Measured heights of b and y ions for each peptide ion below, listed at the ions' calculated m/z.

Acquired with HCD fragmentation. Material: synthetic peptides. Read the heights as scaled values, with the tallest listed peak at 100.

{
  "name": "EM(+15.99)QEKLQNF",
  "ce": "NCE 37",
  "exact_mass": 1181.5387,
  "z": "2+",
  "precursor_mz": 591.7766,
  "peaks": [[906.468, 9, "y7"], [903.424, 5, "b7"], [778.409, 14, "y6"], [775.365, 12, "b6"], [649.367, 24, "y5"], [534.186, 11, "b4"], [408.188, 22, "y3"], [405.144, 14, "b3"], [280.129, 36, "y2"], [277.085, 31, "b2"], [166.086, 100, "y1"]]
}

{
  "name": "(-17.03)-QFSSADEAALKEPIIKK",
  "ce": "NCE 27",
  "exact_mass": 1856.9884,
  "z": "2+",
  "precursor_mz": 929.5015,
  "peaks": [[1711.890, 9, "b16"], [1583.795, 36, "b15"], [1470.711, 36, "b14"], [1425.831, 9, "y13"], [1354.794, 31, "y12"], [1260.574, 88, "b12"], [1239.767, 24, "y11"], [1110.724, 57, "y10"], [1039.687, 68, "y9"], [1003.437, 20, "b10"], [968.650, 60, "y8"], [890.353, 71, "b9"], [855.566, 70, "y7"], [819.316, 62, "b8"], [800.451, 15, "y15^2"], [792.401, 7, "b15^2"], [756.935, 19, "y14^2"], [748.278, 47, "b7"], [735.859, 4, "b14^2"], [727.471, 45, "y6"], [713.419, 12, "y13^2"], [679.317, 6, "b13^2"], [677.901, 28, "y12^2"], [620.387, 86, "y11^2"], [619.236, 37, "b6"], [598.429, 97, "y5"], [555.866, 10, "y10^2"], [504.209, 24, "b5"], [501.376, 4, "y4"], [433.172, 19, "b4"], [388.292, 41, "y3"], [346.140, 11, "b3"], [275.208, 100, "y2"], [147.113, 30, "y1"]]
}

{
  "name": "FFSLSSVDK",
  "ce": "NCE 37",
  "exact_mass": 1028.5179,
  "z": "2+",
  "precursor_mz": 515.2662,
  "peaks": [[882.457, 19, "y8"], [735.388, 93, "y7"], [648.356, 19, "y6"], [535.272, 57, "y5"], [448.240, 36, "y4"], [382.176, 10, "b3"], [361.208, 36, "y3"], [295.144, 38, "b2"], [262.140, 100, "y2"], [147.113, 31, "y1"]]
}

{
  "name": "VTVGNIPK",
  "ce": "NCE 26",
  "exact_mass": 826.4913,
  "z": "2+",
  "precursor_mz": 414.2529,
  "peaks": [[728.430, 58, "y7"], [627.382, 100, "y6"], [528.314, 43, "y5"], [471.293, 2, "y4"], [364.719, 4, "y7^2"], [357.250, 2, "y3"], [314.195, 4, "y6^2"], [244.166, 38, "y2"], [201.123, 36, "b2"], [147.113, 5, "y1"]]
}

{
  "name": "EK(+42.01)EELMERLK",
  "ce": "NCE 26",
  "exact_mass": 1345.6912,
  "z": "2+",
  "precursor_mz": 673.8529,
  "peaks": [[1200.593, 15, "b9"], [1087.509, 11, "b8"], [1047.550, 100, "y8"], [931.408, 4, "b7"], [918.508, 58, "y7"], [802.365, 5, "b6"], [789.465, 47, "y6"], [676.381, 66, "y5"], [671.325, 12, "b5"], [609.332, 35, "y9^2"], [600.800, 5, "b9^2"], [558.241, 13, "b4"], [545.341, 31, "y4"], [544.258, 12, "b8^2"], [524.279, 14, "y8^2"], [459.758, 3, "y7^2"], [429.198, 19, "b3"], [416.298, 26, "y3"], [395.236, 2, "y6^2"], [300.155, 43, "b2"], [260.197, 9, "y2"], [147.113, 17, "y1"]]
}

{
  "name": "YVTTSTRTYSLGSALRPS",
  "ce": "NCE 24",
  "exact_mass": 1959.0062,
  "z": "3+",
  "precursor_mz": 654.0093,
  "peaks": [[1160.558, 2, "b10"], [1073.526, 1, "b9"], [910.463, 1, "b8"], [898.979, 5, "y17^2"], [887.495, 3, "y9"], [879.463, 5, "b16^2"], [849.444, 100, "y16^2"], [800.462, 2, "y8"], [798.921, 15, "y15^2"], [748.397, 12, "y14^2"], [709.352, 1, "b13^2"], [704.881, 4, "y13^2"], [687.378, 18, "y7"], [653.314, 16, "b6"], [637.325, 2, "b11^2"], [630.357, 6, "y6"], [580.783, 2, "b10^2"], [543.325, 4, "y5"], [472.288, 4, "y4"], [364.187, 4, "b3"], [359.204, 2, "y3"], [263.139, 24, "b2"], [203.103, 6, "y2"]]
}

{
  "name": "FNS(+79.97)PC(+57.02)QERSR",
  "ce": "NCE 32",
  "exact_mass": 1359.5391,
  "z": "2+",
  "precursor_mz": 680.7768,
  "peaks": [[932.437, 4, "y7"], [675.353, 2, "y5"], [607.243, 1, "y9^2"], [550.221, 6, "y8^2"], [547.295, 3, "y4"], [466.722, 100, "y7^2"], [429.117, 2, "b3"], [418.252, 6, "y3"], [418.196, 1, "y6^2"], [262.151, 3, "y2"], [262.119, 4, "b2"], [175.119, 4, "y1"]]
}

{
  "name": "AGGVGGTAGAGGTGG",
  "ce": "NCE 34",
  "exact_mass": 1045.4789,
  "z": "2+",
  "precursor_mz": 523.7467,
  "peaks": [[813.385, 6, "b12"], [762.338, 2, "y11"], [756.363, 8, "b11"], [699.342, 8, "b10"], [648.295, 2, "y9"], [628.305, 11, "b9"], [571.283, 6, "b8"], [547.247, 7, "y8"], [500.246, 6, "b7"], [476.210, 14, "y7"], [419.188, 5, "y6"], [399.199, 5, "b6"], [348.151, 11, "y5"], [342.177, 9, "b5"], [291.130, 5, "y4"], [285.156, 31, "b4"], [234.108, 29, "y3"], [186.087, 54, "b3"], [133.061, 100, "y2"], [129.066, 14, "b2"]]
}

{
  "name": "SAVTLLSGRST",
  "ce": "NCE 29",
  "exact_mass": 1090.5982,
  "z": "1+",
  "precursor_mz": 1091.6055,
  "peaks": [[972.547, 54, "b10"], [885.515, 100, "b9"], [733.420, 17, "y7"], [672.393, 23, "b7"], [620.336, 11, "y6"], [585.361, 42, "b6"], [507.252, 23, "y5"], [472.277, 74, "b5"], [420.220, 15, "y4"], [363.199, 8, "y3"], [359.193, 30, "b4"], [258.145, 12, "b3"]]
}

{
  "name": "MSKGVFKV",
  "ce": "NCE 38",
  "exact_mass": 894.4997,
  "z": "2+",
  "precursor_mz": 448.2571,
  "peaks": [[778.428, 2, "b7"], [764.466, 37, "y7"], [677.434, 26, "y6"], [650.333, 10, "b6"], [549.340, 55, "y5"], [503.265, 34, "b5"], [492.318, 16, "y4"], [404.196, 44, "b4"], [393.250, 61, "y3"], [389.718, 2, "b7^2"], [382.737, 7, "y7^2"], [347.175, 12, "b3"], [339.221, 7, "y6^2"], [246.181, 100, "y2"], [219.080, 21, "b2"], [118.086, 40, "y1"]]
}

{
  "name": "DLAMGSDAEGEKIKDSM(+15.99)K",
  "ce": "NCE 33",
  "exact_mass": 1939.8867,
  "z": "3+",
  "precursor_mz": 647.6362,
  "peaks": [[1251.625, 3, "y11"], [1180.588, 3, "y10"], [1051.545, 8, "y9"], [913.437, 5, "y17^2"], [865.481, 3, "y7"], [856.895, 67, "y16^2"], [821.377, 57, "y15^2"], [780.864, 3, "b15^2"], [755.856, 95, "y14^2"], [737.386, 5, "y6"], [727.346, 15, "y13^2"], [683.830, 7, "y12^2"], [626.316, 11, "y11^2"], [624.302, 7, "y5"], [590.798, 3, "y10^2"], [526.276, 3, "y9^2"], [496.207, 8, "y4"], [381.180, 15, "y3"], [300.155, 59, "b3"], [294.148, 3, "y2"], [229.118, 100, "b2"], [147.113, 5, "y1"]]
}

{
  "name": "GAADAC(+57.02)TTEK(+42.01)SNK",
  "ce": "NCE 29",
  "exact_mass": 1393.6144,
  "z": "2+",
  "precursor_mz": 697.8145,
  "peaks": [[1266.563, 9, "y11"], [1195.526, 35, "y10"], [1134.473, 2, "b11"], [1080.499, 53, "y9"], [1047.441, 3, "b10"], [1009.462, 100, "y8"], [877.336, 2, "b9"], [849.431, 82, "y7"], [748.384, 43, "y6"], [647.336, 21, "y5"], [647.245, 2, "b7"], [633.785, 6, "y11^2"], [598.267, 4, "y10^2"], [546.198, 9, "b6"], [540.753, 7, "y9^2"], [518.293, 27, "y4"], [505.235, 14, "y8^2"], [386.167, 28, "b5"], [348.188, 34, "y3"], [315.130, 43, "b4"], [261.156, 11, "y2"], [200.103, 28, "b3"], [147.113, 6, "y1"], [129.066, 32, "b2"]]
}

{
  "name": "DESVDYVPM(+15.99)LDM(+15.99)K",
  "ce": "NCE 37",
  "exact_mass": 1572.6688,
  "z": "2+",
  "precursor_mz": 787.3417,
  "peaks": [[1143.506, 5, "y9"], [1028.479, 4, "y8"], [865.416, 11, "y7"], [766.347, 100, "y6"], [709.268, 2, "b6"], [669.295, 5, "y5"], [546.204, 9, "b5"], [522.259, 22, "y4"], [431.177, 5, "b4"], [409.175, 9, "y3"], [383.677, 4, "y6^2"], [332.109, 51, "b3"], [294.148, 35, "y2"], [245.077, 96, "b2"], [147.113, 5, "y1"]]
}